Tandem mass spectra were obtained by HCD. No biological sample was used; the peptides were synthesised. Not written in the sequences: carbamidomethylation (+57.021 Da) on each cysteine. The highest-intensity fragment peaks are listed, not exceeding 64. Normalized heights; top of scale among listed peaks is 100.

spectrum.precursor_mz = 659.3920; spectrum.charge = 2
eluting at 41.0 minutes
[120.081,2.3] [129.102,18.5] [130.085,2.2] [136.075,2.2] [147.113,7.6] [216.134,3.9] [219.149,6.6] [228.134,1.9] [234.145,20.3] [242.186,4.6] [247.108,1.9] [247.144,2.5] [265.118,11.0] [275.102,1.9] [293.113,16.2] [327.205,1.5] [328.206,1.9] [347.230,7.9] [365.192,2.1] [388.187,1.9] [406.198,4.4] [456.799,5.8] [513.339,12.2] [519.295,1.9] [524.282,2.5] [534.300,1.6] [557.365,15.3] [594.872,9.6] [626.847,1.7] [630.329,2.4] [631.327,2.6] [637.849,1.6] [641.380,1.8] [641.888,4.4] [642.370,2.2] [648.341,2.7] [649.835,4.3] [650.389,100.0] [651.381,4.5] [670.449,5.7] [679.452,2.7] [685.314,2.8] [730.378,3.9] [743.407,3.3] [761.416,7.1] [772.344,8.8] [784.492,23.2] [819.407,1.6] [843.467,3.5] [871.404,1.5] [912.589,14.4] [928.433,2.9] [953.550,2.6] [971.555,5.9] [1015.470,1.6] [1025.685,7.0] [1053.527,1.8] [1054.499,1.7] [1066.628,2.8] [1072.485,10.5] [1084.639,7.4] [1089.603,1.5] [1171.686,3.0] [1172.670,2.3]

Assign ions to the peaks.
  147.113 y1 +K
  234.145 y2 +S
  347.230 y3 +L
  557.365 y5 +PL
  670.449 y6 +L
  784.492 y7 +N
  912.589 y8 +K
  456.799 y8++
  1025.685 y9 +L
  513.339 y9++
  594.872 y10++ +Y
  293.113 b2 +EY
  406.198 b3 +L
  534.300 b4 +K
  648.341 b5 +N
  761.416 b6 +L
  971.555 b8 +PL
  1084.639 b9 +L
  1171.686 b10 +S
  129.102 y1-H2O
  130.085 y1-NH3
  216.134 y2-H2O
  275.102 b2-H2O
  388.187 b3-H2O
  630.329 b5-H2O
  743.407 b6-H2O
  953.550 b8-H2O
  1066.628 b9-H2O
  265.118 a2
  650.389 prec-H2O++
  228.134 NL internal
  242.186 LK internal
  519.295 YLKN internal
  136.075 imm(Y)

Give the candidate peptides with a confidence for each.
- EYLKNLPLLSK	99%

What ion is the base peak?
The peak at m/z 650.389 is the ion prec-H2O++, which here means the whole peptide after loss of water.